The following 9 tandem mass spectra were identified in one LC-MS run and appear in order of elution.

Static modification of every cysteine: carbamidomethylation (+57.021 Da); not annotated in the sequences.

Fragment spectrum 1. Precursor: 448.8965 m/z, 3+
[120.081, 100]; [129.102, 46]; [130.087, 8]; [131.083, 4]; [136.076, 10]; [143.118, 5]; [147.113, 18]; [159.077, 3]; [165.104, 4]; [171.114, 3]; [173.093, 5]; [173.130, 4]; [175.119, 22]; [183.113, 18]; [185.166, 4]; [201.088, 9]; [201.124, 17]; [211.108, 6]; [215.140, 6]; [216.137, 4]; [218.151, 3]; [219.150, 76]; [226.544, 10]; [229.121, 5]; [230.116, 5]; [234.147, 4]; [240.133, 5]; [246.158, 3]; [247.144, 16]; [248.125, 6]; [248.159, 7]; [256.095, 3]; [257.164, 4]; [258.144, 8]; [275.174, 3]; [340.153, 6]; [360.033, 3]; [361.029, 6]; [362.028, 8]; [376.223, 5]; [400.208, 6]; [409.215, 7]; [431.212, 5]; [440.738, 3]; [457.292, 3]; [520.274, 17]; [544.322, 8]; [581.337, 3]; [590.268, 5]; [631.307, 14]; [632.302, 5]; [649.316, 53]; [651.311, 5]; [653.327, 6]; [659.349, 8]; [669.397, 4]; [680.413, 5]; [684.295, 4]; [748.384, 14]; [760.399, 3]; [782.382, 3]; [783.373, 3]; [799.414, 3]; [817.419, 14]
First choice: EVEAVGTDSGRPK - very high
Precursor mass error: -0.3 ppm | Cleavages seen: 7 of 12
Peaks accounted for:
[120.081, 100] ?; [129.102, 46] y1-H2O; [130.087, 8] y1-NH3; [131.083, 4] ?; [136.076, 10] ?; [143.118, 5] ?; [147.113, 18] y1; [159.077, 3] ?; [165.104, 4] ?; [171.114, 3] ?; [173.093, 5] ?; [173.130, 4] ?; [175.119, 22] ?; [183.113, 18] ?; [185.166, 4] ?; [201.088, 9] ?; [201.124, 17] a2; [211.108, 6] b2-H2O; [215.140, 6] ?; [216.137, 4] ?; [218.151, 3] ?; [219.150, 76] ?; [226.544, 10] ?; [229.121, 5] b2; [230.116, 5] ?; [234.147, 4] ?; [240.133, 5] ?; [246.158, 3] ?; [247.144, 16] ?; [248.125, 6] ?; [248.159, 7] ?; [256.095, 3] ?; [257.164, 4] ?; [258.144, 8] ?; [275.174, 3] ?; [340.153, 6] b3-H2O; [360.033, 3] ?; [361.029, 6] ?; [362.028, 8] ?; [376.223, 5] ?; [400.208, 6] y8-H2O^2; [409.215, 7] y8^2; [431.212, 5] ?; [440.738, 3] ?; [457.292, 3] y4; [520.274, 17] ?; [544.322, 8] y5; [581.337, 3] ?; [590.268, 5] ?; [631.307, 14] ?; [632.302, 5] ?; [649.316, 53] ?; [651.311, 5] ?; [653.327, 6] ?; [659.349, 8] y6; [669.397, 4] ?; [680.413, 5] ?; [684.295, 4] ?; [748.384, 14] ?; [760.399, 3] y7; [782.382, 3] ?; [783.373, 3] ?; [799.414, 3] y8-H2O; [817.419, 14] y8
Looks chimeric with: FVEGSTQK/2 at m/z 448.23, with 247.144 (b2), 275.174 (y2), 376.223 (y3), 520.274 (y5), 649.316 (y6), 748.384 (y7)

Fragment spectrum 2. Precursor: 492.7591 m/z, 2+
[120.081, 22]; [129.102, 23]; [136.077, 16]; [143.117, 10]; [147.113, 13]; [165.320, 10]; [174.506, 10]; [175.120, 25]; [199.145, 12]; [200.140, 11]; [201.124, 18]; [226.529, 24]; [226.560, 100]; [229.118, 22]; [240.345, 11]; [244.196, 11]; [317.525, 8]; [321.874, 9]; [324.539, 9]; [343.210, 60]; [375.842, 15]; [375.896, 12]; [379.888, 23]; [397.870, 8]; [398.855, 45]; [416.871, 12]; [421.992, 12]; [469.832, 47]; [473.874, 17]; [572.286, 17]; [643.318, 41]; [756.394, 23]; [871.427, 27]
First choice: LDIANDPAR - very high
Precursor mass error: +0.0 ppm | Cleavages seen: 6 of 8
Peaks accounted for:
[120.081, 22] ?; [129.102, 23] ?; [136.077, 16] ?; [143.117, 10] ?; [147.113, 13] ?; [165.320, 10] ?; [174.506, 10] ?; [175.120, 25] y1; [199.145, 12] ?; [200.140, 11] ?; [201.124, 18] a2; [226.529, 24] ?; [226.560, 100] ?; [229.118, 22] b2; [240.345, 11] ?; [244.196, 11] ?; [317.525, 8] ?; [321.874, 9] ?; [324.539, 9] ?; [343.210, 60] y3; [375.842, 15] ?; [375.896, 12] ?; [379.888, 23] ?; [397.870, 8] ?; [398.855, 45] ?; [416.871, 12] ?; [421.992, 12] ?; [469.832, 47] ?; [473.874, 17] ?; [572.286, 17] y5; [643.318, 41] y6; [756.394, 23] y7; [871.427, 27] y8

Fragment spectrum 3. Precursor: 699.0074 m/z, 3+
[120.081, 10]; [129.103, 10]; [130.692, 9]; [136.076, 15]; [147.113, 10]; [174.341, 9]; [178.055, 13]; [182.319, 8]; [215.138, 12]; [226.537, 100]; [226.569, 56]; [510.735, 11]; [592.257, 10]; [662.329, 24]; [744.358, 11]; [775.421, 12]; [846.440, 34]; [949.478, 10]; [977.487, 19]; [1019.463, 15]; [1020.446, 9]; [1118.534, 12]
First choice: RNDIYIAMVSSTHNVCSK - high
Precursor mass error: +0.8 ppm | Cleavages seen: 7 of 17
Peaks accounted for:
[120.081, 10] ?; [129.103, 10] y1-H2O; [130.692, 9] ?; [136.076, 15] imm(Y); [147.113, 10] y1; [174.341, 9] ?; [178.055, 13] ?; [182.319, 8] ?; [215.138, 12] ?; [226.537, 100] ?; [226.569, 56] ?; [510.735, 11] ?; [592.257, 10] ?; [662.329, 24] b5; [744.358, 11] y6; [775.421, 12] b6; [846.440, 34] b7; [949.478, 10] ?; [977.487, 19] b8; [1019.463, 15] y9; [1020.446, 9] ?; [1118.534, 12] y10

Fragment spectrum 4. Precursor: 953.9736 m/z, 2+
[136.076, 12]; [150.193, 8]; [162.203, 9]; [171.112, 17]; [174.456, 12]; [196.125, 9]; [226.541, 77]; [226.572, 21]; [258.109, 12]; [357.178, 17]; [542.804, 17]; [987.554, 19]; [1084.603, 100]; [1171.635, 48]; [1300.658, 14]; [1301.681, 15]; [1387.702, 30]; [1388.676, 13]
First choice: VAADYSESPPTSETLAIR - high
Precursor mass error: +0.3 ppm | Cleavages seen: 7 of 17
Peaks accounted for:
[136.076, 12] imm(Y); [150.193, 8] ?; [162.203, 9] ?; [171.112, 17] b2; [174.456, 12] ?; [196.125, 9] ?; [226.541, 77] ?; [226.572, 21] ?; [258.109, 12] AAD internal; [357.178, 17] b4; [542.804, 17] y10^2; [987.554, 19] y9; [1084.603, 100] y10; [1171.635, 48] y11; [1300.658, 14] y12; [1301.681, 15] ?; [1387.702, 30] y13; [1388.676, 13] ?

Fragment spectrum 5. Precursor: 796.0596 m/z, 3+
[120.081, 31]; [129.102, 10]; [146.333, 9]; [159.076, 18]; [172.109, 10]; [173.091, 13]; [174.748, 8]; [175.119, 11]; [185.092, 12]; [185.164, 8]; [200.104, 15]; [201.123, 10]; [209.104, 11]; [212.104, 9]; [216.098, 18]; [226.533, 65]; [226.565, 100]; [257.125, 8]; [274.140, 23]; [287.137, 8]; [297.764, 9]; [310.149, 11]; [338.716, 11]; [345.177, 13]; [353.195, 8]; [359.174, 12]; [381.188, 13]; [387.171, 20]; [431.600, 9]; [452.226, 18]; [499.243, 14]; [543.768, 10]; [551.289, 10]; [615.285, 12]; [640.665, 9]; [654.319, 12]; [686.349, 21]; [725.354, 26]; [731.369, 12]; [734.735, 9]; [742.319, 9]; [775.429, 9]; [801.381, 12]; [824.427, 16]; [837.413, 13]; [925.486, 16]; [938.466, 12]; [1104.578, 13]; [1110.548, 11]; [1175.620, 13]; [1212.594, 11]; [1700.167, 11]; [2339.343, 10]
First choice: QAGFIDVSQSAATGQTVATAHAPSA - high
Precursor mass error: +0.4 ppm | Cleavages seen: 10 of 24
Peaks accounted for:
[120.081, 31] imm(F); [129.102, 10] ?; [146.333, 9] ?; [159.076, 18] y2-H2O; [172.109, 10] a2; [173.091, 13] ?; [174.748, 8] ?; [175.119, 11] ?; [185.092, 12] ?; [185.164, 8] ?; [200.104, 15] b2; [201.123, 10] ?; [209.104, 11] ?; [212.104, 9] ?; [216.098, 18] ?; [226.533, 65] ?; [226.565, 100] ?; [257.125, 8] b3; [274.140, 23] y3; [287.137, 8] QSA internal; [297.764, 9] ?; [310.149, 11] TAH internal; [338.716, 11] ?; [345.177, 13] y4; [353.195, 8] ?; [359.174, 12] ?; [381.188, 13] ATAH internal; [387.171, 20] b4-NH3; [431.600, 9] ?; [452.226, 18] ?; [499.243, 14] ?; [543.768, 10] ?; [551.289, 10] ?; [615.285, 12] b6-NH3; [640.665, 9] ?; [654.319, 12] y7; [686.349, 21] ?; [725.354, 26] y8; [731.369, 12] b7; [734.735, 9] ?; [742.319, 9] ?; [775.429, 9] ?; [801.381, 12] b8-NH3; [824.427, 16] y9; [837.413, 13] ?; [925.486, 16] y10; [938.466, 12] ?; [1104.578, 13] ?; [1110.548, 11] y12; [1175.620, 13] ?; [1212.594, 11] ?; [1700.167, 11] ?; [2339.343, 10] ?

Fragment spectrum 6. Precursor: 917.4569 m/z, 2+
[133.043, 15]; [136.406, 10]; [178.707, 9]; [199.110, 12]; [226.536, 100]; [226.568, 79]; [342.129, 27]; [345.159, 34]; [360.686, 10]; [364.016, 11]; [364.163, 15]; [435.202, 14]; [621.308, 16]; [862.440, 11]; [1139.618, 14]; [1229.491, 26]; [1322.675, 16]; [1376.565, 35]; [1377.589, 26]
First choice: AVPEDPSYLQISVACGK - high
Precursor mass error: +0.8 ppm | Cleavages seen: 5 of 16
Peaks accounted for:
[133.043, 15] imm(C(cam)); [136.406, 10] ?; [178.707, 9] ?; [199.110, 12] ?; [226.536, 100] ?; [226.568, 79] ?; [342.129, 27] ?; [345.159, 34] ?; [360.686, 10] ?; [364.016, 11] ?; [364.163, 15] y3; [435.202, 14] y4; [621.308, 16] y6; [862.440, 11] y8; [1139.618, 14] ?; [1229.491, 26] ?; [1322.675, 16] y12; [1376.565, 35] ?; [1377.589, 26] ?

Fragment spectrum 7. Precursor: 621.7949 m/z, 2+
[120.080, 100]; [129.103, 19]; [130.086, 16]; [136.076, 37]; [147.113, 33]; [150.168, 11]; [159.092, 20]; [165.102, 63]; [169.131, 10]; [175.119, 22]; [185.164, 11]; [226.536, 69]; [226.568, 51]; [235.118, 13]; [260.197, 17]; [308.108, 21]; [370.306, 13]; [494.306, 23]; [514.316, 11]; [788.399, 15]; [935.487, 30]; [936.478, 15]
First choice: FCFENGIDLK - high
Precursor mass error: +0.2 ppm | Cleavages seen: 4 of 9
Peaks accounted for:
[120.080, 100] imm(F); [129.103, 19] y1-H2O; [130.086, 16] y1-NH3; [136.076, 37] ?; [147.113, 33] y1; [150.168, 11] ?; [159.092, 20] ?; [165.102, 63] ?; [169.131, 10] ?; [175.119, 22] ?; [185.164, 11] ?; [226.536, 69] ?; [226.568, 51] ?; [235.118, 13] ?; [260.197, 17] y2; [308.108, 21] b2; [370.306, 13] ?; [494.306, 23] ?; [514.316, 11] ?; [788.399, 15] y7; [935.487, 30] y8; [936.478, 15] ?

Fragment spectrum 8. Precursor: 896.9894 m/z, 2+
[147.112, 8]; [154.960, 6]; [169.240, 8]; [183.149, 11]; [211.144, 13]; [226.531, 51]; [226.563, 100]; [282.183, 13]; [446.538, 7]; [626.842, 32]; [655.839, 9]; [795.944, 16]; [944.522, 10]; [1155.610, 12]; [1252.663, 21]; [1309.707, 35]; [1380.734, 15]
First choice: TTPLAGPPNPNFLLGAGR - high
Precursor mass error: +0.6 ppm | Cleavages seen: 6 of 17
Peaks accounted for:
[147.112, 8] ?; [154.960, 6] ?; [169.240, 8] ?; [183.149, 11] ?; [211.144, 13] ?; [226.531, 51] ?; [226.563, 100] ?; [282.183, 13] PLA internal; [446.538, 7] ?; [626.842, 32] y12^2; [655.839, 9] ?; [795.944, 16] y16^2; [944.522, 10] y9; [1155.610, 12] y11; [1252.663, 21] y12; [1309.707, 35] y13; [1380.734, 15] y14

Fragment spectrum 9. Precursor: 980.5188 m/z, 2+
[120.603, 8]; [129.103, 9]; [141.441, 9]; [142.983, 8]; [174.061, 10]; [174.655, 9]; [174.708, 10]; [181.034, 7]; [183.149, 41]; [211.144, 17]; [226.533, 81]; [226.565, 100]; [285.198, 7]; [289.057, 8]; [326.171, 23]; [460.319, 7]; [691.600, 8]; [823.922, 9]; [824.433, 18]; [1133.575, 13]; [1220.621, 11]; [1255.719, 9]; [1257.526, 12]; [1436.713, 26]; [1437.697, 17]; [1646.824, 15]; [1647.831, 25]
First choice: ISIPIDTSDDAQMLSLIK - high
Precursor mass error: -0.2 ppm | Cleavages seen: 5 of 17
Peaks accounted for:
[120.603, 8] ?; [129.103, 9] y1-H2O; [141.441, 9] ?; [142.983, 8] ?; [174.061, 10] ?; [174.655, 9] ?; [174.708, 10] ?; [181.034, 7] ?; [183.149, 41] ?; [211.144, 17] ?; [226.533, 81] ?; [226.565, 100] ?; [285.198, 7] ?; [289.057, 8] ?; [326.171, 23] ?; [460.319, 7] y4; [691.600, 8] ?; [823.922, 9] y15^2; [824.433, 18] ?; [1133.575, 13] y10; [1220.621, 11] y11; [1255.719, 9] ?; [1257.526, 12] ?; [1436.713, 26] y13; [1437.697, 17] ?; [1646.824, 15] y15; [1647.831, 25] y15 isotope

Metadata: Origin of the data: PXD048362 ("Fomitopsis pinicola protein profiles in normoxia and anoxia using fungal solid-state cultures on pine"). The sample was taken from Fomitopsis pinicola. Protease for the digest: trypsin. The instrument used was Orbitrap Exploris 480.